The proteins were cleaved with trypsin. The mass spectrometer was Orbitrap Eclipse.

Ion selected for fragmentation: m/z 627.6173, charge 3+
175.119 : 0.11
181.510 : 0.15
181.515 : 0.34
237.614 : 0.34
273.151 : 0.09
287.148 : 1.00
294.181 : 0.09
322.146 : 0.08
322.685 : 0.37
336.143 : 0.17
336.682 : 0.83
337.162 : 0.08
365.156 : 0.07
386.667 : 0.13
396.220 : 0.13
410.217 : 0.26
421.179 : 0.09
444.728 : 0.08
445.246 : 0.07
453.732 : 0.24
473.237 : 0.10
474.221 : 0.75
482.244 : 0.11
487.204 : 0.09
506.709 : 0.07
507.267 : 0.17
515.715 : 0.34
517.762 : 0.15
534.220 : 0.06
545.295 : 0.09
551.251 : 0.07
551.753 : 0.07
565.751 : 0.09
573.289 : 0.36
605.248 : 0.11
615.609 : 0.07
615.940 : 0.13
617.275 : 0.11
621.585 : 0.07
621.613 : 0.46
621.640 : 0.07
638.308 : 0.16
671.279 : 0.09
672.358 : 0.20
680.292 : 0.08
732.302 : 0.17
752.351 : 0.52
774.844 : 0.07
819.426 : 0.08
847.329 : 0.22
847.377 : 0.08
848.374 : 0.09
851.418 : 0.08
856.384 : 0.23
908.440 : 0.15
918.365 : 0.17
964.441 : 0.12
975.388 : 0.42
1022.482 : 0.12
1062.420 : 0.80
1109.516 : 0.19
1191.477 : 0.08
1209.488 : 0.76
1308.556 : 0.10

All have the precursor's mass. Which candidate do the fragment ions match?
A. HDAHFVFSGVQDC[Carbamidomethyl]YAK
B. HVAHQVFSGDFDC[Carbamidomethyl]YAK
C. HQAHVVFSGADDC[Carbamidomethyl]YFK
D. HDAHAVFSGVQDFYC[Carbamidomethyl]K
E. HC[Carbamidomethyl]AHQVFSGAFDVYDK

Answer: C, HQAHVVFSGADDC[Carbamidomethyl]YFK.

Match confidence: very high, 99%
Annotation: 287.148 = b5 2+ | 336.682 = b6 2+ | 1062.420 = y9 | 1209.488 = y10 | 474.221 = b4 | 621.613 = precursor-H2O 3+ | 975.388 = y8 | 573.289 = b5 | 237.614 = b4 2+ | 410.217 = b7 2+ | 453.732 = b8 2+ | 847.329 = y6 | 672.358 = b6 | 732.302 = y5 | 918.365 = y7 | 517.762 = b10 2+ | 605.248 = y10 2+ | 617.275 = y4 | 482.244 = b9 2+ | 1308.556 = y11 | 473.237 = b9-H2O 2+ | 545.295 = a5 | 294.181 = y2 | 444.728 = b8-H2O 2+ | 819.426 = b7 | 337.162 = b3 | 1191.477 = y10-H2O